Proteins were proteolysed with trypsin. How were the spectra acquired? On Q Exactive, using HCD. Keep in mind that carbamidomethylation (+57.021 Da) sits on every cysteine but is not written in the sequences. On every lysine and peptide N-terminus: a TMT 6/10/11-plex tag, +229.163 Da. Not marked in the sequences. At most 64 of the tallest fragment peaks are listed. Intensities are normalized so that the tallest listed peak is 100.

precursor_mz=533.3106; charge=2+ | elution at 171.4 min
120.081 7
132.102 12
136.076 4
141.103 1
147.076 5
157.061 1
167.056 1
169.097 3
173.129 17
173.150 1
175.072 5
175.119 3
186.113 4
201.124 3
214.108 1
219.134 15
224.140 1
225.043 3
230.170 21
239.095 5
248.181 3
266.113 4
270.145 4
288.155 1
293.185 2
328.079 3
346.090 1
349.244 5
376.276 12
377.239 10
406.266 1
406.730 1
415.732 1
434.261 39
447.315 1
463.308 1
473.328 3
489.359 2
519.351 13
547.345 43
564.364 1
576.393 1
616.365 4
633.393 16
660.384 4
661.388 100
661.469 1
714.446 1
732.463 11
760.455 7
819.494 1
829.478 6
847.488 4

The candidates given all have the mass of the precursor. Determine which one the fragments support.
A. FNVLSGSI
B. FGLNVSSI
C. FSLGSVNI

The answer is B, FGLNVSSI. Matched b and y ion counts: 4 for A, 8 for B and 2 for C.

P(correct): 0.99
Peak annotations:
| m/z | ion |
|---|---|
| 132.102 | y1 |
| 219.134 | y2 |
| 377.239 | b1 |
| 434.261 | b2 |
| 547.345 | b3 |
| 661.388 | b4 |
| 760.455 | b5 |
| 847.488 | b6 |
| 201.124 | y2-H2O |
| 288.155 | y3-H2O |
| 829.478 | b6-H2O |
| 349.244 | a1 |
| 406.266 | a2 |
| 519.351 | a3 |
| 633.393 | a4 |
| 732.463 | a5 |
| 819.494 | a6 |
| 147.076 | int. SS-CO |
| 157.061 | int. SS-H2O |
| 175.072 | int. SS |
| 120.081 | imm(F) |
| 230.170 | whole tag |